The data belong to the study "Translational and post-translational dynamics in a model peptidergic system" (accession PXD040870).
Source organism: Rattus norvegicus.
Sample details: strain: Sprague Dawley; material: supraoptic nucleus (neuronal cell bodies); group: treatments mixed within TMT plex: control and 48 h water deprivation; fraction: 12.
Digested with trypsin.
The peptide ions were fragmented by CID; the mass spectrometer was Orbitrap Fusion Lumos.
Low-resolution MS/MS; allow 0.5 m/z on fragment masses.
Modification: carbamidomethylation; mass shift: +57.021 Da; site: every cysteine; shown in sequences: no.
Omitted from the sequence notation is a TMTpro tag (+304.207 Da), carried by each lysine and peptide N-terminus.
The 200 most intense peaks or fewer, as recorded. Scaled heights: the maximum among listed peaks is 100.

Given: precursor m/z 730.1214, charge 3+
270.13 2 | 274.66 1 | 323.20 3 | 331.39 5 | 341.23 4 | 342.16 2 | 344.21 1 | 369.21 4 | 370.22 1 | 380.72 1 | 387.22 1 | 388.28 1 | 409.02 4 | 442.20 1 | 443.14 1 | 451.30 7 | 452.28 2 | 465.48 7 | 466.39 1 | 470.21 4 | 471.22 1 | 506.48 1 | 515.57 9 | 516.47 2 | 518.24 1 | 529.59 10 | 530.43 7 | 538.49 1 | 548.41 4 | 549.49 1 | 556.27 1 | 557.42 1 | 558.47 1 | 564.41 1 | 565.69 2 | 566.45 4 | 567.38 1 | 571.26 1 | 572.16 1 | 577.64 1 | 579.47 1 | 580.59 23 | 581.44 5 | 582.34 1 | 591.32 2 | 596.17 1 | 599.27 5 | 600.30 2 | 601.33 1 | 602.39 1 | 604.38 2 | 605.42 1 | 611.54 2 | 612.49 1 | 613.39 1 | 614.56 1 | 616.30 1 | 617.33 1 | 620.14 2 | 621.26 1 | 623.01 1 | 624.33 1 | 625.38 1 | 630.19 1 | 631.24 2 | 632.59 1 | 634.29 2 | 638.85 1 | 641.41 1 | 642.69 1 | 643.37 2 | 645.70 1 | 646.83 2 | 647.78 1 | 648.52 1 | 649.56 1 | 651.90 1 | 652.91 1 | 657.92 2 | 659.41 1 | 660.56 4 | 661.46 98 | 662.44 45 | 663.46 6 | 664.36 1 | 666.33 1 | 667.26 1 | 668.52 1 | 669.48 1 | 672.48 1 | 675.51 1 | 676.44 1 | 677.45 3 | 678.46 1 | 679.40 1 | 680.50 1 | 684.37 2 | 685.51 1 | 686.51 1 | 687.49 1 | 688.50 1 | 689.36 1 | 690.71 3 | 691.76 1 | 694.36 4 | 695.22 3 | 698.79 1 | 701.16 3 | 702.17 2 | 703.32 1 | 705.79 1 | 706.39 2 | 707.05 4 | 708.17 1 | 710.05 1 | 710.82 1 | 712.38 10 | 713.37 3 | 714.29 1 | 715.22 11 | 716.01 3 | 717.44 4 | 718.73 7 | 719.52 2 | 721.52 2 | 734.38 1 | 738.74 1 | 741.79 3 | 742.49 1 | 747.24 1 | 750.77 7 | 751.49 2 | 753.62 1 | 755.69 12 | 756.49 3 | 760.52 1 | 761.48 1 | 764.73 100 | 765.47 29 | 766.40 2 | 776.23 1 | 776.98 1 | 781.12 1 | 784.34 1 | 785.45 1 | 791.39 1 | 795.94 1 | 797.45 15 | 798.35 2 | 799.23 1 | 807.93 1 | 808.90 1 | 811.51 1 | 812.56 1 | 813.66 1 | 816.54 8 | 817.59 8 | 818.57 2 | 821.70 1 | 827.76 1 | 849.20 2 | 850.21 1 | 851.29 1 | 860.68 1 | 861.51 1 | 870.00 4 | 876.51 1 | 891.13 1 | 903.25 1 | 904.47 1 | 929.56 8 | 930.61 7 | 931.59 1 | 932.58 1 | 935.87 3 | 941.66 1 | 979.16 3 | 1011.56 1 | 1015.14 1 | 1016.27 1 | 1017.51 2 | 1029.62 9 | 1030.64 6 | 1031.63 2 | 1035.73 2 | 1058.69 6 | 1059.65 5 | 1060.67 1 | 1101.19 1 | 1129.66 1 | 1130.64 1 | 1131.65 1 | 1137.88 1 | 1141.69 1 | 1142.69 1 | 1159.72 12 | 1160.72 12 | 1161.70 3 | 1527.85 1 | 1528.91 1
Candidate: TVVIVIETPDGVPIK
Confidence in the match: very strong, 99%
Monoisotopic mass: 2187.3376 Da | Intensity explained: 52% | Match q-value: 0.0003 | Protein: Complement C3 (C3, P01026) | Taxon: Rattus norvegicus | Precursor neutral mass: 2187.342 Da | Order not shown by the fragments: T1-I4, P9-G11, P13-I14
Fragment assignments: 764.73: b12^2+; 661.46: y3; 662.44: y3 M+1; 580.59: b8^2+; 755.69: b12-H2O^2+; 1159.72: b8; 715.22: b11^2+; 529.59: b7^2+; 1029.62: y7; 515.57: y7^2+; 929.56: b6; 816.54: b5; 451.30: y1; 1030.64: y7 M+1; 1058.69: b7; 331.39: y3^2+; 717.44: b4; 677.45: b10-H2O^2+; 452.28: y1 M+1